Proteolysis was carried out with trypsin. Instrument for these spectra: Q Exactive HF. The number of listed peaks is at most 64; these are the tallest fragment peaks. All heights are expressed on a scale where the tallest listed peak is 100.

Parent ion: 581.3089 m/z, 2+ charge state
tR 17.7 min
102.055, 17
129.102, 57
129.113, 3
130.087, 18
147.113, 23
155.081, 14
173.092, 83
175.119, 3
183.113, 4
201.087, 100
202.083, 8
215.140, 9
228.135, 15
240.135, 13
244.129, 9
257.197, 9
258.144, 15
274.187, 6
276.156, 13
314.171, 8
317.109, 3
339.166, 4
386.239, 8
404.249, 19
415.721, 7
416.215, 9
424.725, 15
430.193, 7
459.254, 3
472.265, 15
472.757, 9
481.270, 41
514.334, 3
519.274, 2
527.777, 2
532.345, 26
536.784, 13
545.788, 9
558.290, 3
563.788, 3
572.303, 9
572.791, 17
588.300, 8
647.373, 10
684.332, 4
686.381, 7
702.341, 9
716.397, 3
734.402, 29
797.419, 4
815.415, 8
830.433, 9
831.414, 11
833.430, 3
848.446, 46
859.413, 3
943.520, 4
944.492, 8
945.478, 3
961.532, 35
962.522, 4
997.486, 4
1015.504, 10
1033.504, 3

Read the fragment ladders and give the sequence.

The precursor has m/z 581.3089 and charge 2+, which gives a neutral mass of 1160.603 Da.

Series: y; read from: C-terminus; start: water plus a proton (19.018):
y1 147.113: +128.095 = K
y2 276.156: +129.043 = E
y3 404.249: +128.093 = K
y4 532.345: +128.096 = K
y5 647.373: +115.028 = D
y6 734.402: +87.029 = S
y7 848.446: +114.044 = N
y8 961.532: +113.086 = L/I
Step from the final y ion to the whole peptide (MH+): 200.08 = possibly A + E (order not shown)

With a proton (1.007) as the starting point, the b ladder from the N-terminus reads:
b2 201.087: +200.080 = possibly A + E (order not shown)
b3 314.171: +113.084 = L/I
b 1015.504: +701.333 = a gap that this step does not resolve
Remaining mass between the last b ion and MH+ - H2O: 128.10 = K

What the steps support is {200.080}LNSDKKEK; they leave the rest open. I and L are not distinguished.

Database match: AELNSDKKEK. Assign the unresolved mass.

200.080 Da is AE, whose residues add up to 200.080.
Calculated mass 1160.604 Da; observed 1160.603 Da.

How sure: 99%
Peaks accounted for: 201.087 (b2), 173.092 (a2), 129.102 (y1-H2O), 848.446 (y7), 481.270 (y8++), 961.532 (y8), 734.402 (y6), 532.345 (y4), 147.113 (y1), 404.249 (y3), 130.087 (y1-NH3), 102.055 (immonium E), 572.791 (precursor-NH3++), 228.135 (internal LN), 258.144 (y2-H2O), 472.265 (y8-H2O++), 424.725 (y7++), 536.784 (y9-H2O++), 276.156 (y2), 831.414 (y7-NH3), 647.373 (y5), 1015.504 (b9), 572.303 (precursor-H2O++), 257.197 (internal KK), 416.215 (y7-NH3++), 472.757 (y8-NH3++), 244.129 (internal DK), 545.788 (y9++), 830.433 (y7-H2O), 314.171 (b3), 386.239 (y3-H2O), 202.083 (internal NS), 430.193 (internal LNSD), 415.721 (y7-H2O++), 997.486 (b9-H2O), 943.520 (y8-H2O), 514.334 (y4-H2O), 716.397 (y6-H2O), 459.254 (internal SDKK), 317.109 (internal NSD)